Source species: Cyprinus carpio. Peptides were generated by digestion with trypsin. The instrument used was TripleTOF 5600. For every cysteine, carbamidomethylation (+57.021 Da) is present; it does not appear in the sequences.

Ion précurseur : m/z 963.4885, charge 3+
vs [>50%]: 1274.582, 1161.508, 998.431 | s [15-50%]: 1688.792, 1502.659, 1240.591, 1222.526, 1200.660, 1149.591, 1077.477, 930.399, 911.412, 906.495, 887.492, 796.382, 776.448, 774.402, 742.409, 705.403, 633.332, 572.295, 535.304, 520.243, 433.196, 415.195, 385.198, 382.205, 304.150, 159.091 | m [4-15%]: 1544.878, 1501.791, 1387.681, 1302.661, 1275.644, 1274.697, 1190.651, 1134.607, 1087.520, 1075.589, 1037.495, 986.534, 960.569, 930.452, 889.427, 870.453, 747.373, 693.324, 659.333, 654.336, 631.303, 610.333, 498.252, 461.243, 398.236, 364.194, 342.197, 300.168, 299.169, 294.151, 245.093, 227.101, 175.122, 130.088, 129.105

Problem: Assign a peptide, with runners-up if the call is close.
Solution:
1) AGGKFQGQLVTLWDLLYSDYISEER, confident

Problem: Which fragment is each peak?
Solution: 159.091 immonium W, 175.122 y1, 415.195 y3-H2O, 433.196 y3, 461.243 b5, 520.243 y4, 535.304 b11-H2O^2, 633.332 y5, 774.402 b8, 796.382 y6, 870.453 b9-NH3, 911.412 y7, 986.534 b10, 998.431 y8, 1161.508 y9, 1200.660 b12, 1274.582 y10, 1387.681 y11, 1501.791 b14, 1688.792 y13

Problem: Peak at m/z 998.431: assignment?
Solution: The peak at m/z 998.431 belongs to y8, i.e. the last 8 residues (SDYISEER), charge 1+.

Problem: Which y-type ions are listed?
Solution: y1, y3, y4, y5, y6, y7, y8, y9, y10, y11 and y13.

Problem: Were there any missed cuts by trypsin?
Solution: 1 missed, following K4.

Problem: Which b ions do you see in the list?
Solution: b5, b8, b10, b12 and b14.